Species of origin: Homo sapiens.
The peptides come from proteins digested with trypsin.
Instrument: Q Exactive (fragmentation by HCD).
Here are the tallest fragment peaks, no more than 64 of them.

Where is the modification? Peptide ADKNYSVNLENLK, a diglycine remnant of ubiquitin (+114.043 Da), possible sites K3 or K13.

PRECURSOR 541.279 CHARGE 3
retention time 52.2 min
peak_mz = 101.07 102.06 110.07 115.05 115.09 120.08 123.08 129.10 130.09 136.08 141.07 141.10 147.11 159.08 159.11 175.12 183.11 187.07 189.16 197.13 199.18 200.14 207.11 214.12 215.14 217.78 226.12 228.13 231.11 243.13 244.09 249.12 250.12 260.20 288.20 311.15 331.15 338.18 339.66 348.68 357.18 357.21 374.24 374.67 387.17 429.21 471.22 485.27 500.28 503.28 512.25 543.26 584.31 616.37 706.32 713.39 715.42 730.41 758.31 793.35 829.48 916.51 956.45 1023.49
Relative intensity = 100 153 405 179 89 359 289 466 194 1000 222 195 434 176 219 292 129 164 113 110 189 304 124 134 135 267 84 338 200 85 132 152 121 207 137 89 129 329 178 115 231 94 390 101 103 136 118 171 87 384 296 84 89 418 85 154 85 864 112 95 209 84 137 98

K3 is the modified position, so the peptide reads ADK(+114.04)NYSVNLENLK. Placement on K3 fits y1 at 147.11, y4 at 503.28 and y5 at 616.37; placement on K13 does not.

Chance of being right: 0.99
Identified fragments:
- 147.11: y1
- 260.20: y2
- 374.24: y3
- 503.28: y4
- 616.37: y5
- 730.41: y6
- 829.48: y7
- 916.51: y8
- 187.07: b2
- 429.21: b3
- 543.26: b4
- 706.32: b5
- 793.35: b6
- 129.10: y1-H2O
- 130.09: y1-NH3
- 357.21: y3-NH3
- 485.27: y4-H2O
- 713.39: y6-NH3
- 159.08: a2
- 357.18: int. NLE
- 471.22: int. NLEN
- 102.06: imm. E
- 136.08: imm. Y